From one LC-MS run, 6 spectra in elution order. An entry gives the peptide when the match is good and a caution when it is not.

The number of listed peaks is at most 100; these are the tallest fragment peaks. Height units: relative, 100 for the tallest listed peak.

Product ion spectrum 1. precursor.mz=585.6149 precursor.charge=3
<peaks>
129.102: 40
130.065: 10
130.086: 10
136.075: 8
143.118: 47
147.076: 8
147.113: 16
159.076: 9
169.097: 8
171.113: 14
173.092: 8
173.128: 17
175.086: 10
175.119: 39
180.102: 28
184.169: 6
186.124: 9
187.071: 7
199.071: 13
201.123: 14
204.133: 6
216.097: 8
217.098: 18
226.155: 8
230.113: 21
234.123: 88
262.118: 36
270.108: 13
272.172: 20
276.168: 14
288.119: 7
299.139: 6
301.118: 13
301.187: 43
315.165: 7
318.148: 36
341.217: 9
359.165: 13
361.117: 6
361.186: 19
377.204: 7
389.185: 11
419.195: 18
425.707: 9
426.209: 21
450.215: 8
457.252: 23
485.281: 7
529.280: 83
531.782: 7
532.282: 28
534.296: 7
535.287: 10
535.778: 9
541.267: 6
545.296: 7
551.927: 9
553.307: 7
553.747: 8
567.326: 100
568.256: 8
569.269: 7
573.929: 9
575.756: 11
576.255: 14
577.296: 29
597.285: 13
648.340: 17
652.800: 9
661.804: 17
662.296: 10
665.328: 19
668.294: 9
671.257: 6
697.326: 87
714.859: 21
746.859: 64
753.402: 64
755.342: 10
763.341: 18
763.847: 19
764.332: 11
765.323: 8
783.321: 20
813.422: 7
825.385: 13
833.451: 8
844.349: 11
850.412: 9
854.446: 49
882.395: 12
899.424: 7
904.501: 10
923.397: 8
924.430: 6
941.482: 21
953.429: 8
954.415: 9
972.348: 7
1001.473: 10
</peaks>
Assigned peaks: [(147.113, "y1 +K"), (648.340, "y5"), (833.451, "y7 +GK"), (597.285, "y10 2+ +C[Carbamidomethyl]EA"), (661.804, "y11 2+ +E"), (697.326, "y12 2+ +A"), (746.859, "y13 2+ +V"), (262.118, "b2 +NF"), (361.186, "b3 +V"), (553.747, "b10 2+"), (129.102, "y1-H2O"), (130.086, "y1-NH3"), (652.800, "y11-H2O 2+"), (665.328, "y12-CH4SO 2+"), (714.859, "y13-CH4SO 2+"), (234.123, "a2"), (361.117, "internal AEC[Carbamidomethyl]")]
Sequence: NFVAEC[Carbamidomethyl]EAGKPEM[Oxidation]KK selected as M+1
ID confidence: 90%
Other contenders: NFVAEC[Carbamidomethyl]EAGKP[Oxidation]EMKK selected as M+1 (confidence 10%)
These differ only in where the modification sits.
Elemental formula: C74H120N20O25S2
Observed mass: 1753.823 Da (M+1 peak)

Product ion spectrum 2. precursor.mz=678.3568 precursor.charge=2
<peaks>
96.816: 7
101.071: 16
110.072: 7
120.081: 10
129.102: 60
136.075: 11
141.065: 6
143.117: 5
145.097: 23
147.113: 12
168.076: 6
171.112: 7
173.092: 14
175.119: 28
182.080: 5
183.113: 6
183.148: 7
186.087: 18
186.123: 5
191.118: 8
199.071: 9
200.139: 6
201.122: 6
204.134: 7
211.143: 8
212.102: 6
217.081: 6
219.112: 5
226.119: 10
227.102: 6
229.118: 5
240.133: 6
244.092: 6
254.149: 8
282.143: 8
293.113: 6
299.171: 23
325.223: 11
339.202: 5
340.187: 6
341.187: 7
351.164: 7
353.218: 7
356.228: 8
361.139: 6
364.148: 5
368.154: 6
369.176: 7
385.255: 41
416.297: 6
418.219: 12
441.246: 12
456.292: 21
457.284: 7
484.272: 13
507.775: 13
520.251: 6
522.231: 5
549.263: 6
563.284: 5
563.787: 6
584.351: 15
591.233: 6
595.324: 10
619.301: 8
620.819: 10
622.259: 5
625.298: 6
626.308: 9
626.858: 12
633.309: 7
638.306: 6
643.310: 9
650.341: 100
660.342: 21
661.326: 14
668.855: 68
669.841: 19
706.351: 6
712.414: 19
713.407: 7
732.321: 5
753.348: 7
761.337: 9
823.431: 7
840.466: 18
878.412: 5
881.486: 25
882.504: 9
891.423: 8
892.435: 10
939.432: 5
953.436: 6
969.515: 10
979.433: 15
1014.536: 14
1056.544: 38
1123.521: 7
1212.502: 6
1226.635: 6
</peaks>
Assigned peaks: [(175.119, "y1 +R"), (385.255, "y3 +PL"), (456.292, "y4 +A"), (584.351, "y5 +Q"), (712.414, "y6 +Q"), (840.466, "y7 +Q"), (969.515, "y8 +E"), (1056.544, "y9 +S"), (1226.635, "y11 +GI"), (186.087, "b2 +QG"), (299.171, "b3 +I"), (643.310, "b6 +SEQ"), (168.076, "b2-H2O"), (282.143, "b3-NH3"), (369.176, "b4-NH3"), (625.298, "b6-H2O"), (753.348, "b7-H2O"), (953.436, "b9-NH3"), (101.071, "a1"), (668.855, "prec-H2O 2+")]
Sequence: QGISEQQQAPLR selected as M+1
ID confidence: 99%
Elemental formula: C56H95N19O20
Observed mass: 1354.699 Da (M+1 peak)

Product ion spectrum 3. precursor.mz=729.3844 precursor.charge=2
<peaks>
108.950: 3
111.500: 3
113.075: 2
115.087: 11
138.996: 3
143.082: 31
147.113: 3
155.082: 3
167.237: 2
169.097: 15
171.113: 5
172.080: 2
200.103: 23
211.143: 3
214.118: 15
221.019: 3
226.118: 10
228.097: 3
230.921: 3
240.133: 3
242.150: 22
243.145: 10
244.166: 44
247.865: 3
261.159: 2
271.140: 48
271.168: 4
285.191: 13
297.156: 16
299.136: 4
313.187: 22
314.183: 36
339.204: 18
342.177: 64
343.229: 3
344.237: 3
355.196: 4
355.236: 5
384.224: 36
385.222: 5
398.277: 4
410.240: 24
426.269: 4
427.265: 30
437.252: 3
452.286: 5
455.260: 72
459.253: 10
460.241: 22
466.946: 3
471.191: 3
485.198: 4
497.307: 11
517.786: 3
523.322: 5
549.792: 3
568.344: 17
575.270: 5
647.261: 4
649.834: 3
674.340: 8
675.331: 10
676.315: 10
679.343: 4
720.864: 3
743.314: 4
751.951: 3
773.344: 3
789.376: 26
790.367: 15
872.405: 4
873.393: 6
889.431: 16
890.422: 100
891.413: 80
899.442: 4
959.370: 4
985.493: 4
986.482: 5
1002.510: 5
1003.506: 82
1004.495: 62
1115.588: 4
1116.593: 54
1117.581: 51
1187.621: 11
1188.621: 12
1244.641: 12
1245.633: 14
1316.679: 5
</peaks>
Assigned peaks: [(147.113, "y1 +K"), (244.166, "y2 +P"), (460.241, "y4 +SQ[Deamidated]"), (675.331, "y6 +TN"), (789.376, "y7 +N"), (890.422, "y8 +T"), (1003.506, "y9 +I"), (1116.593, "y10 +L"), (1187.621, "y11 +A"), (1244.641, "y12 +G"), (143.082, "b2 +AA"), (214.118, "b3 +A"), (271.140, "b4 +G"), (342.177, "b5 +A"), (455.260, "b6 +L"), (568.344, "b7 +I"), (355.196, "y3-H2O"), (872.405, "y8-H2O"), (873.393, "y8-NH3"), (985.493, "y9-H2O"), (986.482, "y9-NH3"), (549.792, "y10-H2O 2+"), (649.834, "y13-NH3 2+"), (437.252, "b6-H2O"), (115.087, "a2"), (243.145, "a4"), (314.183, "a5"), (427.265, "a6"), (720.864, "prec-NH3 2+"), (200.103, "internal AAG"), (242.150, "internal GAL"), (313.187, "internal AGAL"), (355.236, "internal GALI"), (1188.621, "y11 M+1")]
Sequence: AAAGALITNTNSQ[Deamidated]PK
ID confidence: 55%
Other contenders: AAAGALITNTN[Deamidated]SQPK (confidence 35%); AAAGALITN[Deamidated]TNSQPK (confidence 5%)
These differ only in where the modification sits.
Observed mass: 1456.754 Da

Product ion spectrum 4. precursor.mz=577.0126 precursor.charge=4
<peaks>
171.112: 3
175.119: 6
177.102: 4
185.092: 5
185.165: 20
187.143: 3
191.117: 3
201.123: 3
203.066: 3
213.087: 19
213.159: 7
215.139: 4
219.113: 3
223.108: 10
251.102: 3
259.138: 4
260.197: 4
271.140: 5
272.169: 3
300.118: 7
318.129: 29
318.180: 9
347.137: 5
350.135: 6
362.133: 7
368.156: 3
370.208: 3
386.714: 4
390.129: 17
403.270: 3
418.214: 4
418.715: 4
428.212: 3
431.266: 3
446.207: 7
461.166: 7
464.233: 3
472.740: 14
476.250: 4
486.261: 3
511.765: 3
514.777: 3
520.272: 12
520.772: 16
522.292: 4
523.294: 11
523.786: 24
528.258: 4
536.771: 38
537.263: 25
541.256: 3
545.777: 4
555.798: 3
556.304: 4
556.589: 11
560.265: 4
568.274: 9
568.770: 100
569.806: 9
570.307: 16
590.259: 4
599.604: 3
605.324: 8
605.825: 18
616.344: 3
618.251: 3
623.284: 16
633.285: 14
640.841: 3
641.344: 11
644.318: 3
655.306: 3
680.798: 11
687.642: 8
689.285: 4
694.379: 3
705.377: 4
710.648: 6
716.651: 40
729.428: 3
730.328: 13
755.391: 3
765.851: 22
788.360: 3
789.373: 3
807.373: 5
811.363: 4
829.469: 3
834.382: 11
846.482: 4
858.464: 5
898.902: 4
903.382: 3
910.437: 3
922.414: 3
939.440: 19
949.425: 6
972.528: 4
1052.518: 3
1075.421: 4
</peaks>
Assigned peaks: [(175.119, "y1 +R"), (472.740, "y9 2+"), (537.263, "y10 2+ +E"), (623.284, "y12 2+ +GD"), (730.328, "y14 2+ +VD"), (765.851, "y15 2+ +A"), (834.382, "y16 2+ +H"), (556.589, "y16 3+"), (898.902, "y17 2+ +E"), (599.604, "y17 3+"), (949.425, "y18 2+ +T"), (633.285, "y18 3+"), (687.642, "y19 3+ +Y"), (716.651, "y20 3+ +S"), (710.648, "b21 3+"), (528.258, "y10-H2O 2+"), (368.156, "internal TEH")]
Sequence: GVSYTEHAVDGDEPGRDAMAAR selected as M+1
ID confidence: 99%
Elemental formula: C94H146N30O36S
Observed mass: 2304.021 Da (M+1 peak)

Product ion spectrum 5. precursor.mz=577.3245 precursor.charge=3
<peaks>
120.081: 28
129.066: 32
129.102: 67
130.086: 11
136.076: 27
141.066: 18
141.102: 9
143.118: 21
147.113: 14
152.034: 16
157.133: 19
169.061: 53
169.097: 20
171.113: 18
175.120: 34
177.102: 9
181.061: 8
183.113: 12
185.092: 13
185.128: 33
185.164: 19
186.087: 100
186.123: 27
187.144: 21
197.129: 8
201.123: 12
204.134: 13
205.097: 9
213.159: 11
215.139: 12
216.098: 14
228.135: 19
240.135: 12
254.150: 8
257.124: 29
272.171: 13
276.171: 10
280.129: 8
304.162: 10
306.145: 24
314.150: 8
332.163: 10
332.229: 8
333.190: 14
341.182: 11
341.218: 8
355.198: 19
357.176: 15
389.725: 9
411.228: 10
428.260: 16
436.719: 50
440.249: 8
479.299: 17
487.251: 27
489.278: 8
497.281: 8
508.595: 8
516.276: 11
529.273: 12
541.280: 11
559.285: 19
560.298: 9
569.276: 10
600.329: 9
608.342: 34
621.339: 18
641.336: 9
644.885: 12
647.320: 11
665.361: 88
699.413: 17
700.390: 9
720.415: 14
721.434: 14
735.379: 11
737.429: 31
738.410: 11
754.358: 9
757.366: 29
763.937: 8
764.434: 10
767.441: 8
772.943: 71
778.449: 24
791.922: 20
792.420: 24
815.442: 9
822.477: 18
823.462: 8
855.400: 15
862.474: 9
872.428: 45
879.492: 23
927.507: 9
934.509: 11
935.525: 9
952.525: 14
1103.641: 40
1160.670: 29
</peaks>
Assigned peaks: [(147.113, "y1 +K"), (332.229, "y2 +K[Carbamidomethyl]"), (479.299, "y3 +F"), (608.342, "y4 +E"), (665.361, "y5 +G"), (778.449, "y6 +I"), (389.725, "y6 2+"), (879.492, "y7 +T"), (440.249, "y7 2+"), (1160.670, "y10 +PAL"), (644.885, "y11 2+ +K"), (737.429, "y13 2+ +GQ"), (772.943, "y14 2+ +A"), (186.087, "b2 +GQ"), (257.124, "b3 +A"), (314.150, "b4 +G"), (952.525, "b10"), (129.102, "y1-H2O"), (130.086, "y1-NH3"), (862.474, "y7-NH3"), (763.937, "y14-H2O 2+"), (764.434, "y14-NH3 2+"), (169.061, "b2-NH3"), (934.509, "b10-H2O"), (120.081, "F immonium")]
Sequence: GQAGQKPALTIGEFK[Carbamidomethyl]K
ID confidence: 75%
Other contenders: none of these (confidence 25%)
Observed mass: 1728.952 Da

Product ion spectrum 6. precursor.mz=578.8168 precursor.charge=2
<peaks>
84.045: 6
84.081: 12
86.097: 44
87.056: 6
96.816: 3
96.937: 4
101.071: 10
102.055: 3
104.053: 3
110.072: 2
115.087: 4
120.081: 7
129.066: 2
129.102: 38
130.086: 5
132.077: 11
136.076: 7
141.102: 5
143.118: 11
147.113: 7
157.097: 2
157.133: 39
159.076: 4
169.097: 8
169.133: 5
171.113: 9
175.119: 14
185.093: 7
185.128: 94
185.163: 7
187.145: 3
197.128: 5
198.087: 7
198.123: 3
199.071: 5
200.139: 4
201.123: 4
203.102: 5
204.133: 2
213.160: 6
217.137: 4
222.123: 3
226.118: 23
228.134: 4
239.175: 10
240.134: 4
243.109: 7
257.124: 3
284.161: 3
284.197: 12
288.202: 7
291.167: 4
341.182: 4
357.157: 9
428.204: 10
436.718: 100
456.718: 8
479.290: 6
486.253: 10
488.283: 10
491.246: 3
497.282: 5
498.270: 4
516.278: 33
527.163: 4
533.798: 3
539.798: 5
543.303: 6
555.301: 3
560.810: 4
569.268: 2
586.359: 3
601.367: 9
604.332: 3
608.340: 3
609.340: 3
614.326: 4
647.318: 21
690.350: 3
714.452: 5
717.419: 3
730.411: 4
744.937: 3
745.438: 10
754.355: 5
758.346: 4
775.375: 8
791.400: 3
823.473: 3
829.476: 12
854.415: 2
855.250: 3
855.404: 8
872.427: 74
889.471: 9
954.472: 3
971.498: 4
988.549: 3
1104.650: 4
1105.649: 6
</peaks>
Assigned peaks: [(147.113, "y1 +K"), (291.167, "y3 +GS"), (516.278, "y5 +PQ"), (647.318, "y6 +M"), (775.375, "y7 +Q"), (872.427, "y8 +P"), (436.718, "y8 2+"), (971.498, "y9 +V"), (486.253, "y9 2+"), (185.128, "b2 +AL"), (284.197, "b3 +V"), (129.102, "y1-H2O"), (130.086, "y1-NH3"), (498.270, "y5-H2O"), (758.346, "y7-NH3"), (854.415, "y8-H2O"), (855.404, "y8-NH3"), (428.204, "y8-NH3 2+"), (954.472, "y9-NH3"), (157.133, "a2"), (169.133, "internal VP-CO"), (185.163, "internal LV-CO"), (197.128, "internal VP"), (198.123, "internal PQ-CO"), (213.160, "internal LV"), (226.118, "internal PQ"), (357.157, "internal PQM"), (84.045, "Q-NH3 immonium"), (84.081, "K-NH3 immonium"), (86.097, "L/I immonium"), (101.071, "Q immonium"), (104.053, "M immonium")]
Sequence: ALVPQMPQGSK selected as M+1
ID confidence: 99%
Elemental formula: C50H86N14O15S
Observed mass: 1155.619 Da (M+1 peak)

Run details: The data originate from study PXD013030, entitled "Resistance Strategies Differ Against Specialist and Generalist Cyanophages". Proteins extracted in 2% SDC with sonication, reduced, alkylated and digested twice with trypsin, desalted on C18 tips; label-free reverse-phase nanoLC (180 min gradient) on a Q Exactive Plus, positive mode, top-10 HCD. Conditions of this sample: organism: Synechococcus; treatment: uninfected. The proteins were cleaved with trypsin. Precursor fragmentation: HCD.